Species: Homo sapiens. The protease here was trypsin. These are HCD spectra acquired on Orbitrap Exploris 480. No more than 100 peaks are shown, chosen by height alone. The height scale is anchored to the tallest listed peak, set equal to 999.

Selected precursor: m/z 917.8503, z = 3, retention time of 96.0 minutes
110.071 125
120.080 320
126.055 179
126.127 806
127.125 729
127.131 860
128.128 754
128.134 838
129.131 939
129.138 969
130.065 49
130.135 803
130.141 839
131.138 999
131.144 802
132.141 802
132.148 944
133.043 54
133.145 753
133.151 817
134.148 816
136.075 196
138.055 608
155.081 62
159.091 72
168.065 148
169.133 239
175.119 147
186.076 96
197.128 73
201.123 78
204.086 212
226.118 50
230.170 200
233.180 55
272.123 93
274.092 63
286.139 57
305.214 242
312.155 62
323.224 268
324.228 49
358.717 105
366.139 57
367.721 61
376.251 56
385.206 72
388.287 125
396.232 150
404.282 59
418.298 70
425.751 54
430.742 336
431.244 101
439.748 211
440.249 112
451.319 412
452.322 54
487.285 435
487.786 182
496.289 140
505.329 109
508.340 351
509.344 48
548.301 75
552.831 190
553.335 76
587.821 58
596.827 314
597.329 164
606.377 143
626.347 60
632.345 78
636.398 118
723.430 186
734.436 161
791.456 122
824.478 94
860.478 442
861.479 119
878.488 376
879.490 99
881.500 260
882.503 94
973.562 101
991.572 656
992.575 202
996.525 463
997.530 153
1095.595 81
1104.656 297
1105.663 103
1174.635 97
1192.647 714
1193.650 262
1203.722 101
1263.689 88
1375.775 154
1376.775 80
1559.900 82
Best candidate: (+304.21)-SLTQGSLIVGDLAPVN(+0.98)GTSQGK(+304.21)
Confidence: 99%
Calculated monoisotopic mass: 2750.5311 Da
Precursor error: -0.7 ppm
Matched intensity: 80%
Bond coverage: 19 of 21
Observed mass: 2750.529 Da
Ions assigned: {"451.319": "y1 +K(+304.21)", "508.340": "y2 +G", "636.398": "y3 +Q", "723.430": "y4 +S", "824.478": "y5 +T", "881.500": "y6 +G", "996.525": "y7 +N(+0.98)", "1095.595": "y8 +V", "548.301": "y8^2+", "1192.647": "y9 +P", "596.827": "y9^2+", "1263.689": "y10 +A", "632.345": "y10^2+", "505.329": "b2 +(+304.21)-SL", "606.377": "b3 +T", "734.436": "b4 +Q", "791.456": "b5 +G", "878.488": "b6 +S", "991.572": "b7 +L", "1104.656": "b8 +I", "1203.722": "b9 +V", "1375.775": "b11 +GD", "1559.900": "b13 +LA", "1174.635": "y9-18", "587.821": "y9-18^2+", "860.478": "b6-18", "973.562": "b7-18", "169.133": "int. PV-28", "197.128": "int. PV", "201.123": "int. SL", "272.123": "int. VGD", "286.139": "int. GDL", "312.155": "int. PVN(+0.98)", "385.206": "int. IVGD", "305.214": "whole tag", "126.127": "reporter ion", "127.125": "reporter ion", "127.131": "reporter ion", "128.128": "reporter ion", "128.134": "reporter ion", "129.131": "reporter ion", "129.138": "reporter ion", "130.135": "reporter ion", "130.141": "reporter ion", "131.138": "reporter ion", "131.144": "reporter ion", "132.141": "reporter ion", "132.148": "reporter ion", "133.145": "reporter ion", "133.151": "reporter ion", "134.148": "reporter ion", "452.322": "y1 isotope", "509.344": "y2 isotope", "597.329": "y9^2+ isotope", "861.479": "b6-18 isotope", "879.490": "b6 isotope", "882.503": "y6 isotope", "992.575": "b7 isotope", "997.530": "y7 isotope", "1105.663": "b8 isotope", "1193.650": "y9 isotope", "1376.775": "b11 isotope"}